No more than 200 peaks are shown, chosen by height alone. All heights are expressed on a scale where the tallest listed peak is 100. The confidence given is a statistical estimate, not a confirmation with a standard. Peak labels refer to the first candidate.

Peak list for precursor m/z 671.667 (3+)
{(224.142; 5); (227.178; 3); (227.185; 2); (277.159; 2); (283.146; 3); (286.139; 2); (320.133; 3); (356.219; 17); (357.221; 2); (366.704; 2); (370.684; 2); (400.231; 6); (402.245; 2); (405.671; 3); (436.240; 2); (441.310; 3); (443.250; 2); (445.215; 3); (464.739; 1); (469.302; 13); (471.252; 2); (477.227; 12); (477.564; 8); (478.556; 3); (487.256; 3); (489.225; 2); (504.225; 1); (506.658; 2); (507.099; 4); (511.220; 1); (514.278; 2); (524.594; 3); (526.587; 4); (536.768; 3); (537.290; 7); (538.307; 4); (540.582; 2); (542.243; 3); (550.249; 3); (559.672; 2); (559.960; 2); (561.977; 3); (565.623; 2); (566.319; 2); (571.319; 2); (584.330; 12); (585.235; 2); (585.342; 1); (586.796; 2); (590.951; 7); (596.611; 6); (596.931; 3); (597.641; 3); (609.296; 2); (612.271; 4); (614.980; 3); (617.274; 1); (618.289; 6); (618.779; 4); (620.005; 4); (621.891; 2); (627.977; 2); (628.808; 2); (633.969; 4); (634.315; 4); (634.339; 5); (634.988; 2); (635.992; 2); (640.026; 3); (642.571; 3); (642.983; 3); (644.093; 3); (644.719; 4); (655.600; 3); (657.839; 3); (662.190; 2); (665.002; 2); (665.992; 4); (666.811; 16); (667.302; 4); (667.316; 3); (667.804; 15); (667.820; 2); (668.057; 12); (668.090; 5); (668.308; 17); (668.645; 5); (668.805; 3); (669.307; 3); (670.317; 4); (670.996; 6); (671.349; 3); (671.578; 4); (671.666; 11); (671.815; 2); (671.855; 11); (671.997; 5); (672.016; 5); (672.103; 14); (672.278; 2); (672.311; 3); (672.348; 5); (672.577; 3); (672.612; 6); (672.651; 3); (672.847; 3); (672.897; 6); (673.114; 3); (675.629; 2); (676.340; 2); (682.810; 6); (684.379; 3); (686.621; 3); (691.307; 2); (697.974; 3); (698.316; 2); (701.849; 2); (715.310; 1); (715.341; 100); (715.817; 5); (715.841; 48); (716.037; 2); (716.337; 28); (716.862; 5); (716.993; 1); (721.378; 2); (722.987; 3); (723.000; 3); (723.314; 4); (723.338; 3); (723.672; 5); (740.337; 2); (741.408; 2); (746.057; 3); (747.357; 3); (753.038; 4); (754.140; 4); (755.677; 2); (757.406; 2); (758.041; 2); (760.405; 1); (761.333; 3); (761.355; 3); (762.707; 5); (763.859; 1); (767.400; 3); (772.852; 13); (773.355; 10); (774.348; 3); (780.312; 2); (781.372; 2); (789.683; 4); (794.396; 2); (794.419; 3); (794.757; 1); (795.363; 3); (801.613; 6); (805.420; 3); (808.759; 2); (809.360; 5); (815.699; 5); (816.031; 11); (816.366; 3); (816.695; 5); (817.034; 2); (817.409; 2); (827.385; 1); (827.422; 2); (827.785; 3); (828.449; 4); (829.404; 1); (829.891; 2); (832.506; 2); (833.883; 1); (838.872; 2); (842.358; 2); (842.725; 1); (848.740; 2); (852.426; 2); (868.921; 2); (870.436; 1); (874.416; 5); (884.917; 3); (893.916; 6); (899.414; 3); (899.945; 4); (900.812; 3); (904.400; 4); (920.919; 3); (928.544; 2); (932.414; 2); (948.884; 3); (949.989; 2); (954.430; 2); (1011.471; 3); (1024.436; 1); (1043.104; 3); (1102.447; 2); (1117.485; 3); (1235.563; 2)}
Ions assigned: 227.178 (b2); 356.219 (b3); 357.221 (b3 iso1); 400.231 (y4); 441.310 (a4); 469.302 (b4); 537.290 (y5); 550.249 (internal-PPPEQ[+0.9840]); 566.319 (b5-H2O); 584.330 (b5); 618.289 (y11²⁺); 665.992 (prec-NH3³⁺); 666.811 (y12²⁺); 667.316 (y12²⁺ iso1); 667.820 (y12²⁺ iso2); 671.666 (prec³⁺); 671.997 (prec³⁺ iso1); 715.341 (y13²⁺); 715.841 (y13²⁺ iso1); 716.337 (y13²⁺ iso2); 772.852 (y14²⁺); 773.355 (y14²⁺ iso1); 829.404 (y15²⁺); 884.917 (y16-H2O²⁺); 893.916 (y16²⁺); 1235.563 (y11)
Peptide call: LLELDPPPEQ[+0.9840]DVEHPGAR - likely, 80%; or none of these - long shot, 20%

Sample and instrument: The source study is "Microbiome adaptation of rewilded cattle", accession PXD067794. Sample: Bos taurus. Experimental condition: material: feces; setting: rewilded free-ranging herd, forest and coastal foraging; extract: microbial cell protein, in-gel tryptic digest. Enzymatic digestion was performed using trypsin. The peptides were measured on timsTOF Pro.